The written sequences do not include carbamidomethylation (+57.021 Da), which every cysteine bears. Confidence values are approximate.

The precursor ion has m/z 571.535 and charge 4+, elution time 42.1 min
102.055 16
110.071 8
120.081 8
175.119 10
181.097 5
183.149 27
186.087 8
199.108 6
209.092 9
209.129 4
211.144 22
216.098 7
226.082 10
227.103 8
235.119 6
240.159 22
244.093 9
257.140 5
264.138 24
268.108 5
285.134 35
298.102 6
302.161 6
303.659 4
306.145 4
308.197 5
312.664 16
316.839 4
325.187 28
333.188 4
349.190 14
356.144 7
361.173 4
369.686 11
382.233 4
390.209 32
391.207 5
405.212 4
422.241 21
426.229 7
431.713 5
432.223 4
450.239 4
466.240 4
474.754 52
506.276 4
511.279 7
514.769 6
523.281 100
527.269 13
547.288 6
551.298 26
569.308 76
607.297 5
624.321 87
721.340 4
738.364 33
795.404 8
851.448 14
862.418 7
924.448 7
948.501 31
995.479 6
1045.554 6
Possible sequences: {"RFHKPEEANEPPLNPHGSAR": "high"}
Mods: none | Cleavages seen: 9 of 19 | Neutral mass: 2282.111 Da | Peptide ends: one end was not made by the enzyme
Fragment matches:
102.055 16 E immonium
110.071 8 H immonium
120.081 8 F immonium
175.119 10 y1+
181.097 5 ?
183.149 27 int(PL-CO)
186.087 8 int(AN)
199.108 6 int(PE-CO)
209.092 9 int(PE-H2O)
209.129 4 ?
211.144 22 int(PL)
216.098 7 int(GSA)
226.082 10 int(NE-H2O)
227.103 8 int(PE)
235.119 6 int(PH)
240.159 22 ?
244.093 9 int(NE)
257.140 5 int(FH-CO)
264.138 24 y5++
268.108 5 ?
285.134 35 int(FH)
298.102 6 ?
302.161 6 ?
303.659 4 y6-H2O++
306.145 4 ?
308.197 5 int(PPL)
312.664 16 y6++
316.839 4 y9+++
325.187 28 int(PLN)
333.188 4 y3+
349.190 14 y10+++
356.144 7 int(PEE)
361.173 4 y7-NH3++
369.686 11 y7++
382.233 4 ?
390.209 32 y4+
391.207 5 ?
405.212 4 ?
422.241 21 int(PPLN)
426.229 7 y8++
431.713 5 ?
432.223 4 ?
450.239 4 ?
466.240 4 y9-NH3++
474.754 52 y9++
506.276 4 ?
511.279 7 ?
514.769 6 y10-NH3++
523.281 100 y10++
527.269 13 y5+
547.288 6 ?
551.298 26 ?
569.308 76 ?
607.297 5 y6-NH3+
624.321 87 y6+
721.340 4 y7-NH3+
738.364 33 y7+
795.404 8 ?
851.448 14 y8+
862.418 7 ?
924.448 7 ?
948.501 31 y9+
995.479 6 ?
1045.554 6 y10+

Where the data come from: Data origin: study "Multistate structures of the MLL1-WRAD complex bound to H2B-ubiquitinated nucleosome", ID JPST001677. The sample under study is from Homo sapiens. Sample conditions: material: reconstituted MLL1-WRAD complex bound to H2B-ubiquitinated nucleosome; treatment: BS3 crosslinking. Proteins were proteolysed with trypsin. Acquired on LTQ Orbitrap Elite.